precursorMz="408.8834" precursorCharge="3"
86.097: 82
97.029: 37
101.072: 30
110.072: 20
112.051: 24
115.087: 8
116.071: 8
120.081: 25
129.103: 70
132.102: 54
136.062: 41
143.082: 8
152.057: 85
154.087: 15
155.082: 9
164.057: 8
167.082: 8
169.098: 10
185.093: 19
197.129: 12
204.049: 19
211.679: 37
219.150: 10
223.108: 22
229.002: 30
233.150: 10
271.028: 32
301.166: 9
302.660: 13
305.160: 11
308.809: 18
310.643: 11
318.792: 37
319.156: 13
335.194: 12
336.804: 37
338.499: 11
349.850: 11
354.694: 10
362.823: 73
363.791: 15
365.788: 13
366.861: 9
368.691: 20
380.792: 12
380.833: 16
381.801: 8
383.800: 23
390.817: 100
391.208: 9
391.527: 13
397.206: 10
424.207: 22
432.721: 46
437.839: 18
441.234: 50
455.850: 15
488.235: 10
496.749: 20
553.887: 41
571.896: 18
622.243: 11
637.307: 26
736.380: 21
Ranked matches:
1) KENQHVQQTL (confidence 0.99)
PTMs: none; Elemental formula: C51H85N17O18; Mass error: +2.1 ppm; Observed mass: 1223.628 Da
Assigned peaks: y1 (132.102); y2 (233.150); b5 (637.307); b5²⁺ (319.156); b6 (736.380); b6²⁺ (368.691); b7²⁺ (432.721); b8²⁺ (496.749); b5-NH3²⁺ (310.643); b7-NH3²⁺ (424.207); b8-NH3²⁺ (488.235); immonium L/I (86.097); immonium Q (101.072); immonium H (110.072)

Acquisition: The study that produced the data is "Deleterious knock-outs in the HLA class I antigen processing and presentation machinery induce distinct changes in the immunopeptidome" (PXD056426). This sample is of Homo sapiens origin. The sample: strain: HAP1; material: cultured cells; extract: HLA class I immunopeptides (W6/32 immunoprecipitation). Enzyme: none (no digestion step). Instrument and fragmentation method: Q Exactive HF, HCD.